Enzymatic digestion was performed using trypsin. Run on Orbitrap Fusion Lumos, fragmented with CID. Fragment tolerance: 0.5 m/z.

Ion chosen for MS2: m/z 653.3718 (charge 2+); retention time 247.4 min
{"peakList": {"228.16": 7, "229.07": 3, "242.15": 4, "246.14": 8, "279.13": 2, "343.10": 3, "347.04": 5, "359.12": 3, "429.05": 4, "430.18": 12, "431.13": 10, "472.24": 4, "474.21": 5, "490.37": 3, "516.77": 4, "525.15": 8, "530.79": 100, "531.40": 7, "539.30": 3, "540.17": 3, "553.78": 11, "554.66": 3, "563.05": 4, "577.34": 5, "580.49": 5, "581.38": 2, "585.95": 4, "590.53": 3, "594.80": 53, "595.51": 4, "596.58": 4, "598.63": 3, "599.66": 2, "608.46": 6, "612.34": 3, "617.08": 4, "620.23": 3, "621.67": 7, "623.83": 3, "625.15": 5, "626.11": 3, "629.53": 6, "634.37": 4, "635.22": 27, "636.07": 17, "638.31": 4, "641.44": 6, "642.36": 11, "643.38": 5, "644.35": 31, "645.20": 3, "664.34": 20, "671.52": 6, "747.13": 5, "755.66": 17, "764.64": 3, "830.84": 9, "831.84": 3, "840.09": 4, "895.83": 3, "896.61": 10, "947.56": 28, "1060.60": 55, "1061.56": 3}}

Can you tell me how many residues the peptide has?
Length: 9 residues.

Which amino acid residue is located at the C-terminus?
Valine, written V.

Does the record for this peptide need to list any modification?
Yes, the following: a TMT 6/10/11-plex tag on the N-terminus.

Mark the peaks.
228.16 [y2-H2O], 246.14 [y2], 472.24 [b2-H2O], 490.37 [b2], 577.34 [b3], 642.36 [y5], 643.38 [y5 isotope], 644.35 [prec-H2O++], 664.34 [b4], 947.56 [b6], 1060.60 [b7], 1061.56 [b7 isotope]

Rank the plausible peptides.
[TMT6plex]-LFSSPWLQV
Confidence: secure, 99%

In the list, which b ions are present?
b2, b3, b4, b6 and b7.

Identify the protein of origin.
Cytochrome P450 2C11 (Cyp2c11, P08683), residues 207 to 215.